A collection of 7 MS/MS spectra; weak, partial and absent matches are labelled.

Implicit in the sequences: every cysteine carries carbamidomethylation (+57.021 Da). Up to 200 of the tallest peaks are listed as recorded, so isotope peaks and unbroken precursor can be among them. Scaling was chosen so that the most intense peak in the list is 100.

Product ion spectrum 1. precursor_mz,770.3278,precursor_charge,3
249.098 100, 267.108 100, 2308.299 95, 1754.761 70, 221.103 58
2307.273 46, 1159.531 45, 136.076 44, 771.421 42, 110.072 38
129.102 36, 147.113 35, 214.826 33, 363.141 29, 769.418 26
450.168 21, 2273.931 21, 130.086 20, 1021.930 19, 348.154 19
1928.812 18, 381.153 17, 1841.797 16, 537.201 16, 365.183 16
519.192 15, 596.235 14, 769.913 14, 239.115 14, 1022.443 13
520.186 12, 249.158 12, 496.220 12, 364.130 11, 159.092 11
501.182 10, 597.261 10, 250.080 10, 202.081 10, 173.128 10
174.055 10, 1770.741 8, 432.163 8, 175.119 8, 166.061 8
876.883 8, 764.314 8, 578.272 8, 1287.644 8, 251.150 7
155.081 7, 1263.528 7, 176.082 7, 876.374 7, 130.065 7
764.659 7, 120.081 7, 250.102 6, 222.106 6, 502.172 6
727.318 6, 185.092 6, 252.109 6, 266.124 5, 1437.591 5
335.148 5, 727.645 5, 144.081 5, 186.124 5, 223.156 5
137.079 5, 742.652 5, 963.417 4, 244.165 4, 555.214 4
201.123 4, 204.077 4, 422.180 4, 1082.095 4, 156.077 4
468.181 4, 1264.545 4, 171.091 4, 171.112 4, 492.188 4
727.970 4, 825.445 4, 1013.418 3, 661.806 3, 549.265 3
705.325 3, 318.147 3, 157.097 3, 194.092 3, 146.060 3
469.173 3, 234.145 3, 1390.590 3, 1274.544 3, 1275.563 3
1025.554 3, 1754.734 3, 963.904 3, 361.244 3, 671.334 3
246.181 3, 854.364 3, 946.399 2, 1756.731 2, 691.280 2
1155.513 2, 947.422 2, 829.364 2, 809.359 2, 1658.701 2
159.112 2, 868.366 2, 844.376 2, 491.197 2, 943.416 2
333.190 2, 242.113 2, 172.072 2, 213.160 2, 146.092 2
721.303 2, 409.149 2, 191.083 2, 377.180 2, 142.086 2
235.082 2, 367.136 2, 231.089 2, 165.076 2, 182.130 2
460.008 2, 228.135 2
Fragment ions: 147.113 = y1, 365.183 = y2, 496.220 = y3, 597.261 = y4, 946.399 = y6, 1159.531 = y8, 1274.544 = y9, 829.364 = y12++, 1754.761 = y13, 1841.797 = y14, 1928.812 = y15, 1021.930 = y16++, 267.108 = b2, 381.153 = b3, 468.181 = b4, 555.214 = b5, 129.102 = y1-H2O, 130.086 = y1-NH3, 348.154 = y2-NH3, 1013.418 = y16-NH3++, 249.098 = b2-H2O, 363.141 = b3-H2O, 364.130 = b3-NH3, 450.168 = b4-H2O, 537.201 = b5-H2O, 691.280 = b7-H2O, 963.904 = b16-H2O++, 239.115 = a2, 764.314 = prec-H2O+++, 764.659 = prec-NH3+++, 155.081 = internal-PG, 157.097 = internal-SP-CO, 185.092 = internal-SP, 202.081 = internal-NS, 242.113 = internal-SPG, 252.109 = internal-HN, 596.235 = internal-PGYYD, 110.072 = imm. H, 136.076 = imm. Y, 159.092 = imm. W, 137.079 = imm. Y isotope, 250.102 = b2-H2O isotope
Proposed peptide: EHNSSPGYYDGRYWTMW[+31.9898]K [90%]
Calculated monoisotopic mass: 2307.9644 Da
Precursor mass error: -1.2 ppm
Bonds covered: 12 of 17
Order not shown by the fragments: E1-H2, G7-Y9, G11-R12, Y13-W14

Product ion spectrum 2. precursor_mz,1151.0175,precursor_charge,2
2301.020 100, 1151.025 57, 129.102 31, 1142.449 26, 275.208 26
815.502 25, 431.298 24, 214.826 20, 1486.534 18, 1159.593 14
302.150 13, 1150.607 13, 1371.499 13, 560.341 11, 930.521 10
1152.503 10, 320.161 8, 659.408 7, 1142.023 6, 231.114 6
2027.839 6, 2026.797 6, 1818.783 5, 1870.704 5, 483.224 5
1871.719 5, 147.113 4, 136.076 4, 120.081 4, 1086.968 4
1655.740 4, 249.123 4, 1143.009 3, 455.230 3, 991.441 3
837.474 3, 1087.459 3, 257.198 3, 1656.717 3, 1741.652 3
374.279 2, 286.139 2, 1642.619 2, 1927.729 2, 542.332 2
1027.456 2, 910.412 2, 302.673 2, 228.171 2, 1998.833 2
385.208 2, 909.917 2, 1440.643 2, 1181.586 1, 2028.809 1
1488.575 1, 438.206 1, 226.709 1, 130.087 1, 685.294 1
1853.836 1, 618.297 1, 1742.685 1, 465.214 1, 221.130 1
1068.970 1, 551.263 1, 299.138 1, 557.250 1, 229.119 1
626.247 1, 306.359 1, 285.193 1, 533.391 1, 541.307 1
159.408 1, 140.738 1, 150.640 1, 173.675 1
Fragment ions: 147.113 = y1, 275.208 = y2, 374.279 = y3, 431.298 = y4, 560.341 = y5, 659.408 = y6, 815.502 = y8, 930.521 = y9, 1159.593 = y12, 1440.643 = y15, 1655.740 = y18, 1818.783 = y19, 909.917 = y19++, 991.441 = y20++, 249.123 = b2, 320.161 = b3, 483.224 = b4, 1142.449 = b11, 1371.499 = b14, 1486.534 = b15, 1642.619 = b17, 1870.704 = b19, 1927.729 = b20, 2026.797 = b21, 129.102 = y1-H2O, 130.087 = y1-NH3, 257.198 = y2-H2O, 542.332 = y5-H2O, 231.114 = b2-H2O, 302.150 = b3-H2O, 465.214 = b4-H2O, 685.294 = b6-H2O, 1068.970 = b22-H2O++, 221.130 = a2, 455.230 = a4, 1998.833 = a21, 1142.023 = prec-H2O++, 2301.020 = prec, 228.171 = internal-VK, 229.119 = internal-VE, 285.193 = internal-GVK, 286.139 = internal-VEG, 385.208 = internal-GVVE, 120.081 = imm. F, 136.076 = imm. Y, 910.412 = y19++ isotope, 1871.719 = b19 isotope
Proposed peptide: FTAYYGGTGSDGGDDGVVEGVKK + a sodium ion in place of a proton (+21.982 Da) (site open) [90%]
From protein: Uncharacterized protein (LOC100827723, I1IQE0)
Protein positions: 101-123
Organism: Brachypodium distachyon

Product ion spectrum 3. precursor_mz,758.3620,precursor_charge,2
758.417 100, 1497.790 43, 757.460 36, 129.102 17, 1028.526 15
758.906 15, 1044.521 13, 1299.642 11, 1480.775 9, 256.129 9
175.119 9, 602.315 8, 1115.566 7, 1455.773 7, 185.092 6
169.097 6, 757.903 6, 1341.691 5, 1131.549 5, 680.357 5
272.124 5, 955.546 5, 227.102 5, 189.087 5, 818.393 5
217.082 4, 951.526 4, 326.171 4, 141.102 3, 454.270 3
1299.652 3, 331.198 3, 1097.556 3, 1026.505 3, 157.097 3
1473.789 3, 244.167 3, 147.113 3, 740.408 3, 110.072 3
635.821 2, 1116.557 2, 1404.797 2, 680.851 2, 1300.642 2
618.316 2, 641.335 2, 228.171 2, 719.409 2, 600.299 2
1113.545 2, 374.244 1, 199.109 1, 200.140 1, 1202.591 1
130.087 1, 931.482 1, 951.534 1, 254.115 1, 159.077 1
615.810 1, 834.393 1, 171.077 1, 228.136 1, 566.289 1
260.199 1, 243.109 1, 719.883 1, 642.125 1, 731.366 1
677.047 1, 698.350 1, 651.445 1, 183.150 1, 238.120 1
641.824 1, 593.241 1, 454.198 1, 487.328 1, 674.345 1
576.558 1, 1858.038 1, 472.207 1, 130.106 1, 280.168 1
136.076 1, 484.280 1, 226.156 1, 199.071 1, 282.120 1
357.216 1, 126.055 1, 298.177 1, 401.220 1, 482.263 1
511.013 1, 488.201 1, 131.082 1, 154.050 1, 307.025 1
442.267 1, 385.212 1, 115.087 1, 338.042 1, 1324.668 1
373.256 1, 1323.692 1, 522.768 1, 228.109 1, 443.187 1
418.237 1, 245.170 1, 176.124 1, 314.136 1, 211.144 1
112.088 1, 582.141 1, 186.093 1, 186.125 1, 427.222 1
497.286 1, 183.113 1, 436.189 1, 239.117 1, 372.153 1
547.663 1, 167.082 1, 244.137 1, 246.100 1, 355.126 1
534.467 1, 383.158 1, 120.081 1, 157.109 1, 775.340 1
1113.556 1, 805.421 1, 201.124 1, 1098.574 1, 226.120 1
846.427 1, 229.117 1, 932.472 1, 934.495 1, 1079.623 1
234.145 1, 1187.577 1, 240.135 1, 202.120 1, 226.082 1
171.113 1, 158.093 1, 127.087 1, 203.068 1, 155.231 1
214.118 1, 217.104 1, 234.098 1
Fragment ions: 147.113 = y1, 234.145 = y2, 331.198 = y3, 418.237 = y4, 602.315 = y6, 731.366 = y7, 818.393 = y8, 931.482 = y9, 1044.521 = y10, 522.768 = y10++, 1131.549 = y11, 566.289 = y11++, 1202.591 = y12, 1299.642 = y13, 217.082 = b2, 314.136 = b3, 472.207 = b5, 129.102 = y1-H2O, 130.087 = y1-NH3, 1026.505 = y10-H2O, 1113.545 = y11-H2O, 641.824 = y13-NH3++, 199.071 = b2-H2O, 454.198 = b5-H2O, 189.087 = a2, 238.120 = internal-PAS-H2O, 254.115 = internal-ASP[+15.9949]-H2O, 256.129 = internal-PAS, 272.124 = internal-ASP[+15.9949], 427.222 = internal-ISEP, 482.263 = internal-PASP[+15.9949]I, 130.106 = y1-H2O isotope, 1300.642 = y13 isotope
Proposed peptide: SEPASP[+15.9949]ISEPSSPSK [85%]; or something else [15%]
Calculated monoisotopic mass: 1514.7100 Da
Precursor mass error: -0.4 ppm
Bonds covered: 12 of 14
From protein: Uncharacterized protein (LOC100827723, I1IQE0)
Protein positions: 84-98
Organism: Brachypodium distachyon
Order not shown by the fragments: S1-E2, P10-S11

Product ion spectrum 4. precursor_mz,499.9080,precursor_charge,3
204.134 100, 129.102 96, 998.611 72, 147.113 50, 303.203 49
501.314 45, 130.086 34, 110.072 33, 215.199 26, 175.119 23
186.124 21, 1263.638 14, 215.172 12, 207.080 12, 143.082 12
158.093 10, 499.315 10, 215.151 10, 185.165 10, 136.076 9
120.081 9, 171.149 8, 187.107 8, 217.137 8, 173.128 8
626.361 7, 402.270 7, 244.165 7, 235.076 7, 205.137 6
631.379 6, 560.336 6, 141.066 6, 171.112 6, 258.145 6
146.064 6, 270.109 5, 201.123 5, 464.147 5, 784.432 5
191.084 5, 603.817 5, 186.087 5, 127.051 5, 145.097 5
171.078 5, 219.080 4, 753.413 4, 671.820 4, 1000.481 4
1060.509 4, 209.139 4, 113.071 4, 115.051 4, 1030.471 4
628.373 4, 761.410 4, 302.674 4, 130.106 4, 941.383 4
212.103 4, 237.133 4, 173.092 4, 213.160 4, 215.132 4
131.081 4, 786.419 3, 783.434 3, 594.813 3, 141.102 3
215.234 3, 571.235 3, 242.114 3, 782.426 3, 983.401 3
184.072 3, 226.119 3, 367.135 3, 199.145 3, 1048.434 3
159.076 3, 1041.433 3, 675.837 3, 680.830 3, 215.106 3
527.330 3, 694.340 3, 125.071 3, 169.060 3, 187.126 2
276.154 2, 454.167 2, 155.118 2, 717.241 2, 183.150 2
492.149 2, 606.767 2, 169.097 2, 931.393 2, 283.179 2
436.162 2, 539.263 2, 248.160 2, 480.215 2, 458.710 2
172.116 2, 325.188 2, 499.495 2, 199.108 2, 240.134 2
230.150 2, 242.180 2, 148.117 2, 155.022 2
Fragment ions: 147.113 = y1, 204.134 = y2, 303.203 = y3, 402.270 = y4, 560.336 = y6, 631.379 = y7, 784.432 = y8, 603.817 = y12++, 1263.638 = y13, 675.837 = y14++, 235.076 = b2, 464.147 = b5, 129.102 = y1-H2O, 130.086 = y1-NH3, 186.124 = y2-H2O, 187.107 = y2-NH3, 594.813 = y12-H2O++, 171.078 = b2-CH4SO, 207.080 = a2, 240.134 = internal-GTV-H2O, 258.145 = internal-GTV, 367.135 = internal-GGDH, 110.072 = imm. H, 130.106 = y1-H2O isotope, 148.117 = y1 isotope, 187.126 = y2-H2O isotope, 205.137 = y2 isotope
Proposed peptide: M[+15.9949]SGGDHIH[+15.9949]AGTVVGK [75%]; or something else [25%]

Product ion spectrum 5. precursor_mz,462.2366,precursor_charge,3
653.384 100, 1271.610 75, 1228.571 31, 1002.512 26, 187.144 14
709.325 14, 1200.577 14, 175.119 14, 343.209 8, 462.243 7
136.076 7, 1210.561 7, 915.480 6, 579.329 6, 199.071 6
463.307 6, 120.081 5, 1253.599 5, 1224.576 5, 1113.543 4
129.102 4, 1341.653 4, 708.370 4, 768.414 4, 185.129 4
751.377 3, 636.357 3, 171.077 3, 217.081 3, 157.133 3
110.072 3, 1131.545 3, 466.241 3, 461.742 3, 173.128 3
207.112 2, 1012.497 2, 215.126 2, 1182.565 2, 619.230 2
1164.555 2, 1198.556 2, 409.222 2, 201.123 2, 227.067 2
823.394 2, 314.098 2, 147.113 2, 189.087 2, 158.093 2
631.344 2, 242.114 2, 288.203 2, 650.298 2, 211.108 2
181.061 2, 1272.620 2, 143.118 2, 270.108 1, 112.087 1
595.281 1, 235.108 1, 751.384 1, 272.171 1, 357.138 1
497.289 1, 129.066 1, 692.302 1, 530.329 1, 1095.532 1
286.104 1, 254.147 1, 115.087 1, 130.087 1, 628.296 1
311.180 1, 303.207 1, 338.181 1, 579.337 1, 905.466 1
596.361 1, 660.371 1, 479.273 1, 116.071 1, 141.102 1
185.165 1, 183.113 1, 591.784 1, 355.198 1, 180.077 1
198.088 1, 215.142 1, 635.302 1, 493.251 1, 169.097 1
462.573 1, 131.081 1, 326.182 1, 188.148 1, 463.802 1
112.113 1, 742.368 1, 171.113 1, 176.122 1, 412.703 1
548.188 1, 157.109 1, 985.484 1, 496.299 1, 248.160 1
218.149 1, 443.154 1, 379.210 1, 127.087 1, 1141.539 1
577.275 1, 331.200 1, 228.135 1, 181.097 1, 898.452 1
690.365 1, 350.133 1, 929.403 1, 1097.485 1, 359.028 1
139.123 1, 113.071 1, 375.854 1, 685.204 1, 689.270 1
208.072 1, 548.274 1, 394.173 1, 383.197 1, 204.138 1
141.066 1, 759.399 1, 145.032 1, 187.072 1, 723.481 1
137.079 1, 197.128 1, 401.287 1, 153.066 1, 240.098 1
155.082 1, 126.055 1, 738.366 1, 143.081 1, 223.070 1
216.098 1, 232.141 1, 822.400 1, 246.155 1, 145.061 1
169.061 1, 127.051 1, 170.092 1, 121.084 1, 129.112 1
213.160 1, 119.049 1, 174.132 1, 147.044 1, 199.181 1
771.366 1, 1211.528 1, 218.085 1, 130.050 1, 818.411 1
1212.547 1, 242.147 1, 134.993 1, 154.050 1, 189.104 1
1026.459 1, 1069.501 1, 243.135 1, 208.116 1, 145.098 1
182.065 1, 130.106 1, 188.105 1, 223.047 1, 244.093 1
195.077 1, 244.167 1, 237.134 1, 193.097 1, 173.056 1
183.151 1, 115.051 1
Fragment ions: 175.119 = y1, 246.155 = y2, 343.209 = y3, 596.361 = y5, 653.384 = y6, 768.414 = y7, 915.480 = y8, 1002.512 = y9, 1113.543 = y10, 1200.577 = y11, 1271.610 = y12, 185.129 = b2, 383.197 = b4, 157.109 = y1-H2O, 158.093 = y1-NH3, 326.182 = y3-NH3, 579.337 = y5-NH3, 636.357 = y6-NH3, 751.384 = y7-NH3, 898.452 = y8-NH3, 985.484 = y9-NH3, 493.251 = y9-NH3++, 1095.532 = y10-H2O, 548.274 = y10-H2O++, 1182.565 = y11-H2O, 591.784 = y11-H2O++, 1253.599 = y12-H2O, 254.147 = b3-H2O, 157.133 = a2, 244.167 = a3, 355.198 = a4, 127.087 = internal-GP-CO, 141.102 = internal-PA-CO, 145.061 = internal-DG-CO, 155.082 = internal-GP, 169.097 = internal-PA, 171.077 = internal-SE[-18.0106]-CO, 173.056 = internal-DG, 181.061 = internal-SE[-18.0106]-H2O, 199.071 = internal-SE[-18.0106], 207.112 = internal-SF-CO, 235.108 = internal-SF, 270.108 = internal-ASE[-18.0106], 286.104 = internal-SE[-18.0106]S, 311.180 = internal-GPR, 350.133 = internal-SFD, 357.138 = internal-ASE[-18.0106]S, 112.087 = imm. R-NH3, 120.081 = imm. F, 129.112 = imm. R, 121.084 = imm. F isotope, 176.122 = y1 isotope, 182.065 = internal-SE[-18.0106]-H2O isotope, 208.116 = internal-SF-CO isotope, 1272.620 = y12 isotope
Proposed peptide: IASE[-18.0106]SFDGPRPAR [50%]; or IAS[-18.0106]ESFDGPRPAR [30%]; or IASES[-18.0106]FDGPRPAR [5%]
Positional isomers that this scan does not fully resolve.
From protein: Uncharacterized protein (LOC100827723, I1IQE0)
Protein positions: 71-83
Organism: Brachypodium distachyon

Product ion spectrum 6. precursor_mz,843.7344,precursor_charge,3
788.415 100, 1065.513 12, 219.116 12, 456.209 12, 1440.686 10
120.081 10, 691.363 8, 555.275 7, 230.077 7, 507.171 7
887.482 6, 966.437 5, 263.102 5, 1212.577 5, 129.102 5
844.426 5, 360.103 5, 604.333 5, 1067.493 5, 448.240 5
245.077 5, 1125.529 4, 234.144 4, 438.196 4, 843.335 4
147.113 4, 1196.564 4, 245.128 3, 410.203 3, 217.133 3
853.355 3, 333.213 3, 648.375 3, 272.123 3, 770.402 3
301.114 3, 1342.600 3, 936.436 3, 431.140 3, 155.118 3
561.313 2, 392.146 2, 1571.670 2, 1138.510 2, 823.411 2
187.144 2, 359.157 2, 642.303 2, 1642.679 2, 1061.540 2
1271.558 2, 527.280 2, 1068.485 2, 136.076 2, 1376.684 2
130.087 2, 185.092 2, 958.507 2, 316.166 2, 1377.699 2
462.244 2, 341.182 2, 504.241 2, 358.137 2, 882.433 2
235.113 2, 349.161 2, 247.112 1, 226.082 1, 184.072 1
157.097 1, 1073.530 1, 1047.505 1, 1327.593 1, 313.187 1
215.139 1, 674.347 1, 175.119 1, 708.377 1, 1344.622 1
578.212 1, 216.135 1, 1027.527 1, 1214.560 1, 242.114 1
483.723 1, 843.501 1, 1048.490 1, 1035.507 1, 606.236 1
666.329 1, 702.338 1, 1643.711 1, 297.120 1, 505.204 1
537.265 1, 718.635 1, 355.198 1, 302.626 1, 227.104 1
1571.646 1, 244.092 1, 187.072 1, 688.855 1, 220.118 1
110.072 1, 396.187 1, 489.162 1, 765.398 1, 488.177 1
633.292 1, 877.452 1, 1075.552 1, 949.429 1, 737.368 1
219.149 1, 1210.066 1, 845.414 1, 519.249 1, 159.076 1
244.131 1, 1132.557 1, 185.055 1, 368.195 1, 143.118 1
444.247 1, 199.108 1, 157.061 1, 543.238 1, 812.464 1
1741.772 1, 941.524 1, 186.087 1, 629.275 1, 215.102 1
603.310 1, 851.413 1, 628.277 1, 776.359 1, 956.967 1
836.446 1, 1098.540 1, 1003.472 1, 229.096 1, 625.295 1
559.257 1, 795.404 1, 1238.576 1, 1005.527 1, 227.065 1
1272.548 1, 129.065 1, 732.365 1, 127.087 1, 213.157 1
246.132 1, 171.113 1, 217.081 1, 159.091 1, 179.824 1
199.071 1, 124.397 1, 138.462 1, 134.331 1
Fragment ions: 147.113 = y1, 234.144 = y2, 333.213 = y3, 448.240 = y4, 604.333 = y6, 691.363 = y7, 788.415 = y8, 887.482 = y9, 444.247 = y9++, 958.507 = y10, 230.077 = b2, 301.114 = b3, 358.137 = b4, 505.204 = b5, 853.355 = b8, 966.437 = b9, 483.723 = b9++, 1065.513 = b10, 1212.577 = b11, 1327.593 = b12, 1571.670 = b14, 1741.772 = b16, 129.102 = y1-H2O, 130.087 = y1-NH3, 216.135 = y2-H2O, 770.402 = y8-H2O, 488.177 = b5-NH3, 1047.505 = b10-H2O, 1048.490 = b10-NH3, 129.065 = internal-AG, 143.118 = internal-AV-CO, 157.097 = internal-GV, 159.076 = internal-DA-CO, 171.113 = internal-AV, 185.092 = internal-PS, 186.087 = internal-NA, 187.072 = internal-DA, 213.157 = internal-IV, 215.102 = internal-VD, 217.081 = internal-DE-CO, 217.133 = internal-FP-CO, 227.065 = internal-DE-H2O, 242.114 = internal-PSG, 245.077 = internal-DE, 245.128 = internal-FP, 263.102 = internal-FD, 272.123 = internal-GVD, 341.182 = internal-VPSG, 349.161 = internal-PHN, 355.198 = internal-AVPS, 359.157 = internal-SGVD, 360.103 = internal-DED, 392.146 = internal-FDE, 431.140 = internal-DEDA, 456.209 = internal-PSGVD, 462.244 = internal-PHNI, 507.171 = internal-FDED, 555.275 = internal-PSGVDV, 561.313 = internal-PHNIV, 708.377 = internal-PHNIVF, 110.072 = imm. H, 120.081 = imm. F, 246.132 = internal-FP isotope
Proposed peptide: N[+0.9840]NAGFPHNIVFDEDAVPSGVDVSK [65%]; or NN[+0.9840]AGFPHNIVFDEDAVPSGVDVSK [35%]
Positional isomers that this scan does not fully resolve.
From protein: Plastocyanin (LOC100827604, I1H252)
Protein positions: 90-113
Organism: Brachypodium distachyon

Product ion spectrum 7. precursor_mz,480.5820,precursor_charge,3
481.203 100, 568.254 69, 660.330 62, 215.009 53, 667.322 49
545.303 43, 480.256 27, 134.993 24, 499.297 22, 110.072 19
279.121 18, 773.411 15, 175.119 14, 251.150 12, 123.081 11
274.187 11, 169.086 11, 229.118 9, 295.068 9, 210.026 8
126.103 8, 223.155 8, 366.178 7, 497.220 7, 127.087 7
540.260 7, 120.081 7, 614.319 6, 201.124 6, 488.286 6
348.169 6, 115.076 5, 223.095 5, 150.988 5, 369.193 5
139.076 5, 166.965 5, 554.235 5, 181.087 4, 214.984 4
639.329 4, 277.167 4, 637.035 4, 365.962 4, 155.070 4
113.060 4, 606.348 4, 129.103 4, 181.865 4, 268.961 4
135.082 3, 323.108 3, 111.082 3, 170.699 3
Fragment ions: 175.119 = y1, 274.187 = y2, 488.286 = y4, 545.303 = y5, 660.330 = y6, 773.411 = y7, 251.150 = b2, 366.178 = b3, 497.220 = b4, 568.254 = b5, 667.322 = b6, 348.169 = b3-H2O, 223.155 = a2, 540.260 = a5, 639.329 = a6, 201.124 = internal-LD-CO, 229.118 = internal-LD, 110.072 = imm. H
Proposed peptide: HLDMAVLDGS[+27.9949]VVR [85%]; or something else [15%]
Calculated monoisotopic mass: 1438.7238 Da
Precursor mass error: +0.2 ppm
Bonds covered: 10 of 12
From protein: Uncharacterized protein (LOC100827723, I1IQE0)
Protein positions: 181-193
Organism: Brachypodium distachyon
Order not shown by the fragments: H1-L2, S10-V11

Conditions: Source organism: Brachypodium distachyon. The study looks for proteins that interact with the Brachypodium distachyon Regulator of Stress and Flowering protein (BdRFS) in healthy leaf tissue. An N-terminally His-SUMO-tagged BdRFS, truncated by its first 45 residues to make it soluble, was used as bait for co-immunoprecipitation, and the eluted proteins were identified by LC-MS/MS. Protein digestion was performed with trypsin. Tandem mass spectra were obtained on Q Exactive HF. Note that fragments of known charge are reported as if singly charged.